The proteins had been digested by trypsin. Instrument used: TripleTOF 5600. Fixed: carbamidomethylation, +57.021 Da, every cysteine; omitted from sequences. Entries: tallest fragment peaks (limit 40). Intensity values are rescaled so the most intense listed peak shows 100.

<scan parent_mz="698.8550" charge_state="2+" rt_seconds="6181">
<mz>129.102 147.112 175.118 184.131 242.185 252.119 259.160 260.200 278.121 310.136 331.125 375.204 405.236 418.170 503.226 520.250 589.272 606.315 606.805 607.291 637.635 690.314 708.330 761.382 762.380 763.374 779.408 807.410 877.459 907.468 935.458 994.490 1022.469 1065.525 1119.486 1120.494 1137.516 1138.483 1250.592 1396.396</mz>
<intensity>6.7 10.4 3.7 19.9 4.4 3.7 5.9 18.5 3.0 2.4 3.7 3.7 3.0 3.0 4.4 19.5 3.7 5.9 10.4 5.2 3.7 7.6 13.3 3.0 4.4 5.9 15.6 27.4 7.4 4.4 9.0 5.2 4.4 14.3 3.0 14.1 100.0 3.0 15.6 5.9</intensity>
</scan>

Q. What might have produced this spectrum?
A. RFTDSTVQSDIK (99%)

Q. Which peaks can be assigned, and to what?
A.
129.102,y1-H2O
147.112,y1
242.185,y2-H2O
260.200,y2
331.125,int(QSD)
503.226,b4-NH3
520.250,b4
589.272,b5-H2O
607.291,b5
690.314,b6-H2O
708.330,b6
779.408,a7
807.410,b7
877.459,y8
907.468,a8
935.458,b8
1119.486,b10-H2O
1120.494,b10-NH3
1137.516,b10
1250.592,b11

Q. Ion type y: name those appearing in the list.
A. y1, y2 and y8.

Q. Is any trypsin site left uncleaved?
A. The enzyme failed to cut after R1, giving a count of 1.